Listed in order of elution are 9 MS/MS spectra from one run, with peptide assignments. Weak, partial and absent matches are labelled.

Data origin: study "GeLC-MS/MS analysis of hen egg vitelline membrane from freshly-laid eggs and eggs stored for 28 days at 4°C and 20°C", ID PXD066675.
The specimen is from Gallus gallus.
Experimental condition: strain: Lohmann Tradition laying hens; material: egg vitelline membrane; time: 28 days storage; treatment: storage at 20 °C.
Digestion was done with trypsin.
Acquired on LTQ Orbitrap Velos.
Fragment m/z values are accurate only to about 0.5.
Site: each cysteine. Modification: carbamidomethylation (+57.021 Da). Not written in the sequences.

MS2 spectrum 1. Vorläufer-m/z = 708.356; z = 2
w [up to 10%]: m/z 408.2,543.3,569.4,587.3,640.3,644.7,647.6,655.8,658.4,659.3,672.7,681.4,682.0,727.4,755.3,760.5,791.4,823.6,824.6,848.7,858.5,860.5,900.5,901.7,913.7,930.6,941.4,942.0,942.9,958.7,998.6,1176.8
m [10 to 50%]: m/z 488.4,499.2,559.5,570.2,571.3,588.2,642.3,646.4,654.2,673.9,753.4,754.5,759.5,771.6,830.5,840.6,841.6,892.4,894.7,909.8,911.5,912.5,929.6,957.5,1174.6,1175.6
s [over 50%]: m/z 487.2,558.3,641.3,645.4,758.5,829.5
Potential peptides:
1. QLGCGAALSAPGSAR, very strong
Cleavages seen: 8 of 14
Precursor neutral mass: 1414.697 Da
Identified fragments: y5 = 487.2, y6 +A = 558.3, y7 +S = 645.4, y8 +L = 758.5, y9 +A = 829.5, y10 +A = 900.5, y11 +G = 957.5, y13 +GC = 1174.6, b6 = 587.3, b7 +A = 658.4, b8 +L = 771.6, b9 +S = 858.5, b10 +A = 929.6, b5-NH3 = 499.2, b6-NH3 = 570.2, b7-H2O = 640.3, b7-NH3 = 641.3, b8-H2O = 753.4, b9-H2O = 840.6, b10-H2O = 911.5, a11 = 998.6, y5 isotope = 488.4, y6 isotope = 559.5, b6-NH3 isotope = 571.3, b7-NH3 isotope = 642.3, y7 isotope = 646.4, y8 isotope = 759.5, y9 isotope = 830.5, b10 isotope = 930.6, y11 isotope = 958.7, y13 isotope = 1175.6

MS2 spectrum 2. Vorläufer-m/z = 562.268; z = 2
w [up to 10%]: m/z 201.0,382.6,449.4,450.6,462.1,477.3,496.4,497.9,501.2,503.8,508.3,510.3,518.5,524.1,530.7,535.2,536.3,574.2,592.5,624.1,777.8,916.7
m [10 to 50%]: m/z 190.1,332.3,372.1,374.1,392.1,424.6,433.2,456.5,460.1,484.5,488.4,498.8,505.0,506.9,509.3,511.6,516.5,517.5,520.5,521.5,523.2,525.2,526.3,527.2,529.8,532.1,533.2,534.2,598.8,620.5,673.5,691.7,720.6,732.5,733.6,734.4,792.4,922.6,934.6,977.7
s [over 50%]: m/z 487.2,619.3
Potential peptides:
1. (ac)-M(ox)DSISVTNAK, very strong
Cleavages seen: 5 of 9
Precursor neutral mass: 1122.521 Da
Identified fragments: y3 +NAK = 332.3, y4 +T = 433.2, y6 +SV = 619.3, y7 +I = 732.5, y9 +DS = 934.6, b1 +(ac)-M(ox) = 190.1, b3 +DS = 392.1, b4 +I = 505.0, b7 +SVT = 792.4, b3-H2O = 374.1, b4-H2O = 487.2, b5-H2O = 574.2, a4 = 477.3, b4-H2O isotope = 488.4, y6 isotope = 620.5

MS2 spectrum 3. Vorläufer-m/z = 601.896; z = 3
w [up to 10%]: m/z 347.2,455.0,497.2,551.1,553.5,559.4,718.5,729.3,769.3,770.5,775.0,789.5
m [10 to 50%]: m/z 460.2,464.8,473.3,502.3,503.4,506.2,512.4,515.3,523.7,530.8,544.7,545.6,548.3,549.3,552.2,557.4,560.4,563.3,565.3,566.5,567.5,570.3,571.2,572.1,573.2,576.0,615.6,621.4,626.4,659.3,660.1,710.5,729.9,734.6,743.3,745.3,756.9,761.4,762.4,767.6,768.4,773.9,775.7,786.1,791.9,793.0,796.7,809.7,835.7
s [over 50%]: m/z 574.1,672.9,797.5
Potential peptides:
1. DACLQAGCCFDDTDR, very strong
Cleavages seen: 7 of 14
Precursor neutral mass: 1802.666 Da
Identified fragments: y4 = 506.2, y5 +D = 621.4, y7++ +CF = 464.8, y9++ +GC = 573.2, y11++ +QA = 672.9, y13++ +CL = 809.7, b3 +DAC = 347.2, b4 +L = 460.2, b6 +QA = 659.3, b6 isotope = 660.1

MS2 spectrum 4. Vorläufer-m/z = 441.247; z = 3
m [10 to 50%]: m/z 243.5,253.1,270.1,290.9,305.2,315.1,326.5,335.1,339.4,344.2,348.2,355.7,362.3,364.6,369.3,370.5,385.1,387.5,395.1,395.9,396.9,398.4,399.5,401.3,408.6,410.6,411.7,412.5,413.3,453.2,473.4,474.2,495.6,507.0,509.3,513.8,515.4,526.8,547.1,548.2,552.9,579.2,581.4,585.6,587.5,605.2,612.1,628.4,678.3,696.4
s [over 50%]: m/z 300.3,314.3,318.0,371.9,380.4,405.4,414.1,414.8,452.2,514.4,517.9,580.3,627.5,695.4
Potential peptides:
1. IRPFLDQFSAK, very strong
Cleavages seen: 7 of 10
Precursor neutral mass: 1320.719 Da
Identified fragments: y3 +SAK = 305.2, y4 +F = 452.2, y5 +Q = 580.3, y5++ = 290.9, y6 +D = 695.4, y6++ = 348.2, y9++ +PFL = 526.8, b2 +IR = 270.1, b4 +PF = 514.4, b5 +L = 627.5, b5++ = 314.3, b6++ +D = 371.9, b8++ +QF = 509.3, b9++ +S = 552.9, y4 isotope = 453.2, b4 isotope = 515.4, y5 isotope = 581.4, b5 isotope = 628.4, y6 isotope = 696.4

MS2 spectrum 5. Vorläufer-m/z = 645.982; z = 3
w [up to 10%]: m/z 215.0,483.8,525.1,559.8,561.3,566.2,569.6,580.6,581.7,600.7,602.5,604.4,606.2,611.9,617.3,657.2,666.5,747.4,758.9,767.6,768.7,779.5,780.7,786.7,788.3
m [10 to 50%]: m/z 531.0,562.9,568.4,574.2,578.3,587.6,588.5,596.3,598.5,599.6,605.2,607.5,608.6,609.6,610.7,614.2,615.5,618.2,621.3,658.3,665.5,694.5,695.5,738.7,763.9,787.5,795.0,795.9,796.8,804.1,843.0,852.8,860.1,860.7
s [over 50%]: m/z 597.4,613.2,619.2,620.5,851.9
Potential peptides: no peptide assigned
Precursor neutral mass: 1934.924 Da

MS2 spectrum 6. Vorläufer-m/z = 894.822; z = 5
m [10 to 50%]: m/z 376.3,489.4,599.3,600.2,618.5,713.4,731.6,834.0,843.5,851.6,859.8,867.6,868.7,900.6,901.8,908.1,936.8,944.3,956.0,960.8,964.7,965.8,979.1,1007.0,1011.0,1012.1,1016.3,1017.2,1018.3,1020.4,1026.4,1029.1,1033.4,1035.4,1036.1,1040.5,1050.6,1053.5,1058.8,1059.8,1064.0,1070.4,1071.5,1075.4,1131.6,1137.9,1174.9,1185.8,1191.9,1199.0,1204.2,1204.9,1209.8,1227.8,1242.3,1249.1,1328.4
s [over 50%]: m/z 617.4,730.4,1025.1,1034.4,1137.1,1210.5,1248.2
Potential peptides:
1. GYSLGNWVCAAKFESNFNTQATNRNTDGSTDYGILQINSR, strong
Cleavages seen: 7 of 39
Precursor neutral mass: 4469.074 Da
Identified fragments: y3 +NSR = 376.3, y4 +I = 489.4, y5 +Q = 617.4, y6 +L = 730.4, y7 +I = 843.5, y8 +G = 900.6, y32+++ = 1199.0, y5-H2O = 599.3, y6-NH3 = 713.4, y5 isotope = 618.5, y6 isotope = 731.6

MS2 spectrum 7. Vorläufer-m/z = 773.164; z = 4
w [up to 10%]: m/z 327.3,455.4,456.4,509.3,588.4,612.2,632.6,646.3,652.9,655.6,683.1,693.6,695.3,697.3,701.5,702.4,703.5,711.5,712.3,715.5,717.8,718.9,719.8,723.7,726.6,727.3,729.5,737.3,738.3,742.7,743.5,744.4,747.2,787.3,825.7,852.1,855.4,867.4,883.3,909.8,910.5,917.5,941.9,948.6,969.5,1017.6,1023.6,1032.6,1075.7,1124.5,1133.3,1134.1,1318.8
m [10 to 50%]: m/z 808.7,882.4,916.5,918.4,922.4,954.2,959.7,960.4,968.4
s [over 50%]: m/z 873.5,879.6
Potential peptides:
1. NVLQPSSVDSQTAM(ox)VLVNAIVFKGLWEK, strong
Cleavages seen: 7 of 27
Precursor neutral mass: 3088.627 Da
Identified fragments: y14++ = 808.7, y15++ +M(ox) = 882.4, y17++ +TA = 968.4, y19++ +SQ = 1075.7, y20++ +D = 1133.3, y24+++ = 879.6, b3 +NVL = 327.3, b4 +Q = 455.4, b9-H2O = 922.4, y26+++ or y17-NH3++ = 959.7, b4 isotope = 456.4

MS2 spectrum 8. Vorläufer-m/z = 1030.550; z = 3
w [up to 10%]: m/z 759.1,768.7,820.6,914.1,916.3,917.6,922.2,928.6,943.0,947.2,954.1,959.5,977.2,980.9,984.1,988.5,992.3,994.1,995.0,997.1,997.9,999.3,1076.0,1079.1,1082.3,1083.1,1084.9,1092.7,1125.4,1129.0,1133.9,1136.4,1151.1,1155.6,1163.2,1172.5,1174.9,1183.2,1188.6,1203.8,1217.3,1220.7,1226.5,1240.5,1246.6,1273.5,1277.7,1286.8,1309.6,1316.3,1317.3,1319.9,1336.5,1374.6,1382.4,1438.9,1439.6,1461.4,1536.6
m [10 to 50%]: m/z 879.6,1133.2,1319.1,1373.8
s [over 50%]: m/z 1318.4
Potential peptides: no confident match
Precursor neutral mass: 3088.628 Da

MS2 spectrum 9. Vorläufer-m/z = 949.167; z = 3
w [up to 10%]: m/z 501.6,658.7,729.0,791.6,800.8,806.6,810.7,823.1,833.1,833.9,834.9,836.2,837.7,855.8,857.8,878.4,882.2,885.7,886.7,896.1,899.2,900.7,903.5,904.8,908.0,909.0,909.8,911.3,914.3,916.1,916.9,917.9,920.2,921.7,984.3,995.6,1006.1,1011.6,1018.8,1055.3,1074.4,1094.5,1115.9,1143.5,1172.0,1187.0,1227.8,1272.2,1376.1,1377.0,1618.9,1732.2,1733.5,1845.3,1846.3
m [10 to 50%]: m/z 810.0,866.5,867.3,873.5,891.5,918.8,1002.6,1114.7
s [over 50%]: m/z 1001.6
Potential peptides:
1. ILELPYASGDLSM(ox)LVLLPDEVSGLER, strong
Cleavages seen: 7 of 25
Precursor neutral mass: 2844.479 Da
Identified fragments: y8 = 904.8, y9 +P = 1001.6, y9++ = 501.6, y10 +L = 1114.7, y11 +L = 1227.8, y15++ = 837.7, b15 = 1618.9, b15++ = 810.0, b16 +L = 1732.2, b16++ = 866.5, b17 +L = 1845.3, b21++ = 1143.5, b22++ +S = 1187.0, y9 isotope = 1002.6, b17 isotope = 1846.3